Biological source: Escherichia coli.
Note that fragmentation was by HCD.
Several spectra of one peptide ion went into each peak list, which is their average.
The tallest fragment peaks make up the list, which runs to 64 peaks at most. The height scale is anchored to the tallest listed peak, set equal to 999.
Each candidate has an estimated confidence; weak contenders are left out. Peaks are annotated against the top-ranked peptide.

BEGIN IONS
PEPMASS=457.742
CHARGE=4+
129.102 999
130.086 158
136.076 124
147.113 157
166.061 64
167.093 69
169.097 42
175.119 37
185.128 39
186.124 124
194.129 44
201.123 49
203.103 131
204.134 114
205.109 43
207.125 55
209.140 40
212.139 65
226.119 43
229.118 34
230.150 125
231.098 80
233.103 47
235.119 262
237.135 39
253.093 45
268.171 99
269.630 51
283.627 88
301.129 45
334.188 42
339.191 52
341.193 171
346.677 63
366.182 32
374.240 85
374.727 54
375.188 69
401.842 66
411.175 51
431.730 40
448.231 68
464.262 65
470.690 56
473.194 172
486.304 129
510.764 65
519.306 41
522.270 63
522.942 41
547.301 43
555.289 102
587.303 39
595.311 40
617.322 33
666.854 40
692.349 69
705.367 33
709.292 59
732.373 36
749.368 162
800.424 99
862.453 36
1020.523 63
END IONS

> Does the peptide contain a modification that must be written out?
Yes. To report: dioxidation on P3.

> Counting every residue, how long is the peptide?
The peptide is 17 residues long.

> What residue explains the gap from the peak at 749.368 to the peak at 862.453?
gap=113.085; residue=leucine or isoleucine (L/I); residue mass=113.084

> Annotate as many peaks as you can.
147.113 (y1 +K), 204.134 (y2 +G), 341.193 (y3 +H), 555.289 (y5 +VD), 692.349 (y6 +H), 346.677 (y6^2+), 749.368 (y7 +G), 375.188 (y7^2+), 862.453 (y8 +I), 431.730 (y8^2+), 1020.523 (y10 +GT), 510.764 (y10^2+), 617.322 (y12^2+ +NV), 666.854 (y13^2+ +V), 230.150 (b2 +TK), 129.102 (y1-18), 130.086 (y1-17), 186.124 (y2-18), 366.182 (y7-18^2+), 212.139 (b2-18)

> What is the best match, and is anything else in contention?
TKP(diox)HVNVGTIGHVDHGK (prob. 0.99)

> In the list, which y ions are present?
y1, y2, y3, y5, y6, y7, y8, y10, y12 and y13.